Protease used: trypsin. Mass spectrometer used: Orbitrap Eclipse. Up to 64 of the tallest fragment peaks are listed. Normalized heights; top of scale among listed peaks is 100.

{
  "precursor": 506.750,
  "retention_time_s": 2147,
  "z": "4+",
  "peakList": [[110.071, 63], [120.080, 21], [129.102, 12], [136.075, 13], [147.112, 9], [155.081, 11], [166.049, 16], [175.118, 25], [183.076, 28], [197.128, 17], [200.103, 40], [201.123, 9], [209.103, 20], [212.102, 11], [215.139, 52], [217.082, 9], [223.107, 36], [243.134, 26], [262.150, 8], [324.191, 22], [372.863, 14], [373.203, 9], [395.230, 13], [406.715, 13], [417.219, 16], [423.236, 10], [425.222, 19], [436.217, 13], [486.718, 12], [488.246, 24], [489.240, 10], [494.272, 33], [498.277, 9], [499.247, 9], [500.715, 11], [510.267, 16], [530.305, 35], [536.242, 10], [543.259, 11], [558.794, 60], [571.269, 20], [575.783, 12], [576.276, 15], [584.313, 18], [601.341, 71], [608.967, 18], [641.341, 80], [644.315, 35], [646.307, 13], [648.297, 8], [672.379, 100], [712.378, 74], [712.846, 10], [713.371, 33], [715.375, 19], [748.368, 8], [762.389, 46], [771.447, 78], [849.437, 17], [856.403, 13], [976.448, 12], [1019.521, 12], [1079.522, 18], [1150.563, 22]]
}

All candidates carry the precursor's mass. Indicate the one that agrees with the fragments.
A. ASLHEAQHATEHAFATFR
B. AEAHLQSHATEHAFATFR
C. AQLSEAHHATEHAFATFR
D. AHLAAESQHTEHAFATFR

Choose C, AQLSEAHHATEHAFATFR. Matches among the b and y ions: 11 for A, 11 for B, 18 for C and 9 for D.

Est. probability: 0.99
Ion assignments: 110.071 -> immonium H; 120.080 -> immonium F; 175.118 -> y1; 183.076 -> b2-NH3; 200.103 -> b2; 423.236 -> y3; 425.222 -> y7²⁺; 494.272 -> y4; 499.247 -> y13³⁺; 571.269 -> y15³⁺; 575.783 -> y10²⁺; 608.967 -> y16³⁺; 641.341 -> y5; 644.315 -> y11²⁺; 648.297 -> b12-NH3²⁺; 712.378 -> y6; 712.846 -> y12²⁺; 748.368 -> y13²⁺; 849.437 -> y7; 856.403 -> y15²⁺; 1079.522 -> y9; 1150.563 -> y10
Looks chimeric with: EIVAALQNR, charge 2, m/z 507.29; its peaks: 243.134 -> b2; 417.219 -> y3; 530.305 -> y4; 601.341 -> y5; 672.379 -> y6; 771.447 -> y7